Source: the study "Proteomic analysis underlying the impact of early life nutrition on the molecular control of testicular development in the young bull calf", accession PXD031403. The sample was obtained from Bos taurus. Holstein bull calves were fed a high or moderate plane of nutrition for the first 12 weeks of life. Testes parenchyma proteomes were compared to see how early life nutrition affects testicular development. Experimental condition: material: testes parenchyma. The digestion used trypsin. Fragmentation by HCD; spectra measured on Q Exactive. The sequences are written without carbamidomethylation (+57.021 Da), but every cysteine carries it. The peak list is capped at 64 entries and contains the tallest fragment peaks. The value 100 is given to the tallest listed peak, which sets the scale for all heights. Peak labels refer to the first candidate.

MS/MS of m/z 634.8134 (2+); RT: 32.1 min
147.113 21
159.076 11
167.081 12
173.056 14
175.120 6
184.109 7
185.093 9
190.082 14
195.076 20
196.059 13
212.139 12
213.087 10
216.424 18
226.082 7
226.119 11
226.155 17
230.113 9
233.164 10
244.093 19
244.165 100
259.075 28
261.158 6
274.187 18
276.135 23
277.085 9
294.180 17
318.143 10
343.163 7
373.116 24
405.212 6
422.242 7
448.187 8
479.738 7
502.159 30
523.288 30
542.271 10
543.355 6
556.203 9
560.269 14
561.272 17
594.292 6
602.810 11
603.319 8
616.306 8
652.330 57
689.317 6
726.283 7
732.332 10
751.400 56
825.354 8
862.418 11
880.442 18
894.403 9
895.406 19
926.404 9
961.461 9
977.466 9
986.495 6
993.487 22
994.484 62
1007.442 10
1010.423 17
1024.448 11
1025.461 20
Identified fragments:
- 147.113: y1 +K
- 244.165: y2 +P
- 543.355: y5 +VTV
- 993.487: y9
- 276.135: b2 +M[Oxidation]K
- 448.187: b4 +GD
- 726.283: b6 +YD
- 825.354: b7 +V
- 926.404: b8 +T
- 1025.461: b9 +V
- 226.155: y2-H2O
- 212.139: b2-CH4SO
- 961.461: b9-CH4SO
- 1007.442: b9-H2O
Ranked matches:
* M[Oxidation]KGDYDVTVPK: 99%
Mods: oxidation on M1 | Calculated mass: 1267.6118 Da | Share of listed intensity explained: 26% | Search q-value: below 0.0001 | Protein: AHNAK nucleoprotein (AHNAK, A0A3Q1NE82) | Position in protein: 1723-1733 | Protein's organism: Bos taurus | Order taken from the database: M1-K2, G3-D4, Y5-D6